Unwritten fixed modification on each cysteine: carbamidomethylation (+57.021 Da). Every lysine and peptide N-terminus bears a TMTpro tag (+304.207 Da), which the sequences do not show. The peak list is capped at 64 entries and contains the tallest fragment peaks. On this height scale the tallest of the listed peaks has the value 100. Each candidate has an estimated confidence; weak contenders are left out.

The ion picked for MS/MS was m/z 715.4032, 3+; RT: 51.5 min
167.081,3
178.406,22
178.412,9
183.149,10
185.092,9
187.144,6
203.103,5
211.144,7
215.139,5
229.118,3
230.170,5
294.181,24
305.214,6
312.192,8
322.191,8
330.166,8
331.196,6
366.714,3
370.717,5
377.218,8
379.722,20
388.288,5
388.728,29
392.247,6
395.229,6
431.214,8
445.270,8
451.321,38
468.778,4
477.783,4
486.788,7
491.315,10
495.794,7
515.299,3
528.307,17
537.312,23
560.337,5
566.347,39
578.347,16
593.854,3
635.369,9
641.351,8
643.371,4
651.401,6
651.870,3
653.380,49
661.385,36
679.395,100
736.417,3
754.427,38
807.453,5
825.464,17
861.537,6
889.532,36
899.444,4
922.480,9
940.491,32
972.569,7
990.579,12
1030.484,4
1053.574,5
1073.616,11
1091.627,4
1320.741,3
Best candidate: SVSTPLTTLDATSDK [0.99]
Theoretical neutral mass: 2143.1869 Da | Species: Homo sapiens | Precursor neutral mass: 2143.188 Da | Stretches of unproven order: P5-L6
Ion assignments: y1 at 451.321, y2 at 566.347, y3 at 653.380, y4 at 754.427, y5 at 825.464, y6 at 940.491, y7 at 1053.574, b1 at 392.247, b2 at 491.315, b3 at 578.347, b4 at 679.395, b6 at 889.532, b7 at 990.579, b8 at 1091.627, y3-H2O at 635.369, y4-H2O at 736.417, y5-H2O at 807.453, y6-H2O at 922.480, b3-H2O at 560.337, b4-H2O at 661.385, b7-H2O at 972.569, b8-H2O at 1073.616, a4 at 651.401, a6 at 861.537, int PL-CO at 183.149, int TT-H2O at 185.092, int LT-CO at 187.144, int TT at 203.103, int PL at 211.144, int LT at 215.139, int LD at 229.118, int TPL-H2O at 294.181, int TPL at 312.192, int TLD at 330.166, int TTLD at 431.214, int PLTTLD at 641.351, whole tag at 305.214

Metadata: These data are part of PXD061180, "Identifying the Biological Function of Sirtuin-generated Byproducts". The sample originates from Homo sapiens. Sample conditions: strain: HCT116; material: cell lysate; extract: soluble fraction after 48-58 °C heat gradient; multiplexed treatments: water control, O-acetyl-ADP-ribose, ADP-ribose, nicotinamide, NAD, AMP (1 mM each). The proteins underwent trypsin digestion. MS/MS on Orbitrap Fusion Lumos, fragmentation by HCD.